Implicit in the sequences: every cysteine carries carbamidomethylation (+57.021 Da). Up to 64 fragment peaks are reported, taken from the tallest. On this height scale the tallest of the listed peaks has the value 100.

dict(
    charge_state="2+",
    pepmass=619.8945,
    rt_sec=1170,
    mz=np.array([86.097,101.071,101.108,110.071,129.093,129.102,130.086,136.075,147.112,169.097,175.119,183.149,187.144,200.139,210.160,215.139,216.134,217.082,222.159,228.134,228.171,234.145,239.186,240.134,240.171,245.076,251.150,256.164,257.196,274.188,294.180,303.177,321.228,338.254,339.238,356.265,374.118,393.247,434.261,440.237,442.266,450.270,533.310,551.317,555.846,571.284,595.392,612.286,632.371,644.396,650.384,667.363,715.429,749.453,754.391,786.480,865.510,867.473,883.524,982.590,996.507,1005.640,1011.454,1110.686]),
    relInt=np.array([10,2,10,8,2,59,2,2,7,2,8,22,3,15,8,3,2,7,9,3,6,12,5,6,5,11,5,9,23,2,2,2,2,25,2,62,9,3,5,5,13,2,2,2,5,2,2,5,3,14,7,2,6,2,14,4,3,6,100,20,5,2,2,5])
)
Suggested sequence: KKVPAAPITVSK, probability 99%
Modified residues: none; Chemical formula: C57H103N15O15; Mass error: -1.1 ppm; Matched intensity: 69%; From protein: Zinc finger protein 512B (ZNF512B, Q96KM6); Species: Homo sapiens; Order not shown by the fragments: P4-A5, P7-I8, T9-V10
Fragment ions: immonium L/I 86.097, a_1 101.108, y_1-H2O 129.102, y_1-NH3 130.086, y_1 147.112, internal-PA 169.097, internal-IT-CO 187.144, internal-IT 215.139, y_2-H2O 216.134, internal-KV 228.171, y_2 234.145, b_2-H2O 239.186, internal-PAA 240.134, b_2-NH3 240.171, b_2 257.196, b_3-H2O 338.254, b_3-NH3 339.238, b_3 356.265, y_4 434.261, y_9++ 442.266, internal-PAAPI 450.270, internal-PAAPIT 551.317, y_11++ 555.846, b_6 595.392, y_6 644.396, y_7 715.429, y_9-H2O 865.510, y_9 883.524, y_10 982.590, b_10 1005.640, y_11 1110.686

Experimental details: Species of origin: Homo sapiens. Sample details: method: label-free. The peptides come from proteins digested with trypsin. Fragmentation = HCD.